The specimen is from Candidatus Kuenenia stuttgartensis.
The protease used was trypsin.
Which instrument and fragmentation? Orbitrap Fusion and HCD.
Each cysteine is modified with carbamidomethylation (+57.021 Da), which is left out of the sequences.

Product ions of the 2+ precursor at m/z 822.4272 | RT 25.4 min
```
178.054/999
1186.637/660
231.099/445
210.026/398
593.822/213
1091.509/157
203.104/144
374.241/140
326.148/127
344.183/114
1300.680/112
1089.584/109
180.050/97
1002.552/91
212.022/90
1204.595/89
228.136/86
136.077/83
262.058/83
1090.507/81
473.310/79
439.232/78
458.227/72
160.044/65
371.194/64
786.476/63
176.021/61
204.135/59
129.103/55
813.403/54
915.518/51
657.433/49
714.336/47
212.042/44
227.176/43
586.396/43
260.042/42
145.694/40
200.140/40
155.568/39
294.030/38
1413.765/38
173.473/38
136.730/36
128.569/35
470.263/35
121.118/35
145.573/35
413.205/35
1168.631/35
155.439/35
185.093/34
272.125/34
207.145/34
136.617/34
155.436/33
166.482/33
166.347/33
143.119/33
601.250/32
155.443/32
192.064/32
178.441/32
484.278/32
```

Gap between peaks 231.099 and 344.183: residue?
Taking the difference yields 113.084, in agreement with leucine or isoleucine (L/I), residue mass 113.084.

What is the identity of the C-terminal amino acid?
It is lysine (K).

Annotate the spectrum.
204.135 -> y2 +GK, 374.241 -> y4 +GL, 473.310 -> y5 +V, 586.396 -> y6 +L, 657.433 -> y7 +A, 786.476 -> y8 +E, 915.518 -> y9 +E, 1002.552 -> y10 +S, 1089.584 -> y11 +S, 1186.637 -> y12 +P, 593.822 -> y12++, 1300.680 -> y13 +N, 1413.765 -> y14 +L, 231.099 -> b2 +TE, 344.183 -> b3 +L, 458.227 -> b4 +N, 129.103 -> y1-H2O, 1168.631 -> y12-H2O, 203.104 -> a2, 185.093 -> internal PS, 200.140 -> internal LN-CO, 228.136 -> internal LN, 272.125 -> internal PSS, 601.250 -> internal PSSEEA

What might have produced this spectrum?
TELNPSSEEALVGLGK, 99%

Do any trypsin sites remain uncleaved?
None present.

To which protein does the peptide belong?
Similar to Tpr region of human peroxisomal targeting signal-1 receptor Pex5 (KsCSTR_11710, Q1PYD6, Kuenenia stuttgartiensis), residues 101 to 116.